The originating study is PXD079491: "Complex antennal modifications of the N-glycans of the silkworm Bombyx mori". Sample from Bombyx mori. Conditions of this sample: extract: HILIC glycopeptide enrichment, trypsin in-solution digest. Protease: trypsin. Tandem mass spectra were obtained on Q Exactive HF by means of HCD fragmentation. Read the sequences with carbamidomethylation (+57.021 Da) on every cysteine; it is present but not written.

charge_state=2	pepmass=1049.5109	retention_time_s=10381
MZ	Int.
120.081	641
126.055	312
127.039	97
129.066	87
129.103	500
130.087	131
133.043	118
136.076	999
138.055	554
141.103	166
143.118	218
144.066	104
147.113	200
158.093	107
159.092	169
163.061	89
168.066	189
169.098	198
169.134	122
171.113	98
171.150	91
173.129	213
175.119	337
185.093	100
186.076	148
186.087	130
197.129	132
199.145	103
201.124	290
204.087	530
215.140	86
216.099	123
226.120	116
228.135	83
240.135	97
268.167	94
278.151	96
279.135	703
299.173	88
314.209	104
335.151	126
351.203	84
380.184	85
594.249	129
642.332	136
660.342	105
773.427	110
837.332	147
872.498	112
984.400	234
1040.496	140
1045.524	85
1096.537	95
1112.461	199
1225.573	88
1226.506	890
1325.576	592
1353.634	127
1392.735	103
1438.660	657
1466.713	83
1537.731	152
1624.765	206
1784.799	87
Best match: SLLCSVLVNQFNECVCR
Probability: 0.99
Modified residues: only the fixed ones | Monoisotopic mass: 2096.9806 Da | Mass error: +12.7 ppm | Cleavages seen: 13 of 16 | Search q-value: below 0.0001 | Taxon: Bombyx mori | Observed mass: 2097.007 Da | Order taken from the database: S1-L2, N12-E13, C14-V15
Explained peaks: [(120.08, "F immonium"), (133.04, "C(cam) immonium"), (158.09, "y1-NH3"), (173.13, "a2"), (175.12, "y1"), (201.12, "b2"), (314.21, "b3"), (335.15, "y2"), (594.25, "y4"), (642.33, "b6-H2O"), (660.34, "b6"), (773.43, "b7"), (837.33, "y6"), (872.50, "b8"), (984.40, "y7"), (1040.50, "prec-H2O²⁺"), (1112.46, "y8"), (1226.51, "y9"), (1325.58, "y10"), (1438.66, "y11"), (1537.73, "y12"), (1624.77, "y13"), (1784.80, "y14")]